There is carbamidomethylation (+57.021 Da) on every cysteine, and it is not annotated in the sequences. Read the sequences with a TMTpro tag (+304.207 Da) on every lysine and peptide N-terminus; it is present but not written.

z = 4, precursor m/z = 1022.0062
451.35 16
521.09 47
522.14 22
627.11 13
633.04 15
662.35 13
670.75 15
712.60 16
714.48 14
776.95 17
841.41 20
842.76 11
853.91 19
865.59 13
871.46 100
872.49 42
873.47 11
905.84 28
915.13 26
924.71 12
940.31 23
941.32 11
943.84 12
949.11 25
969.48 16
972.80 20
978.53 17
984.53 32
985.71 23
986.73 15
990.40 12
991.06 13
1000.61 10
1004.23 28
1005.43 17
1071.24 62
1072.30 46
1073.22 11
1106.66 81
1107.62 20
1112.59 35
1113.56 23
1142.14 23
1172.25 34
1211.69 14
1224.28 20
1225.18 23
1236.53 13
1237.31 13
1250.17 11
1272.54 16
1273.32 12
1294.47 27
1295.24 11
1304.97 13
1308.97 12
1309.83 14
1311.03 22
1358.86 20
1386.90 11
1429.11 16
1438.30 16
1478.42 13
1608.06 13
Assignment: LEDAEKEEEQSMLAMEDEGTVQLPLEGHYR (99%)
Precursor mass error: +1.3 ppm
Matched intensity: 45%
From protein: Sodium-driven chloride bicarbonate exchanger (SLC4A10, Q6U841)
Location: 1047-1076
Protein's organism: Homo sapiens
Order taken from the database: L1-D3, A4-E7, Q10-S11, M12-L13, D17-E18, G19-T20, P24-H28, Y29-R30
Marked peaks:
- b3, 662.35
- b7 2+, 712.60
- b8 2+, 776.95
- b9 2+, 841.41
- y7, 871.46
- y7 isotope, 872.49
- b11 2+, 949.11
- y8, 984.53
- y8 isotope, 985.71
- b13 2+, 1071.24
- b14 2+, 1106.66
- y9, 1112.59
- y9 isotope, 1113.56
- y27 3+, 1142.14
- b15 2+, 1172.25
- y10, 1211.69
- b16 2+, 1236.53
- b28 3+, 1250.17
- b18 2+, 1358.86
- b21-H2O 2+, 1478.42
- b23 2+, 1608.06

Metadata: Sample from Homo sapiens. Experimental condition: material: retina (macular punch inferior to fovea); mixed in multiplex: post-mortem interval 12 h and 18 h, 7 donors; fraction: high pH fraction 20% acetonitrile. The protein sample was treated with trypsin for digestion. The mass spectrometer used was Orbitrap Eclipse, with CID as the fragmentation method. MS2 resolution: low (0.5 m/z tolerance).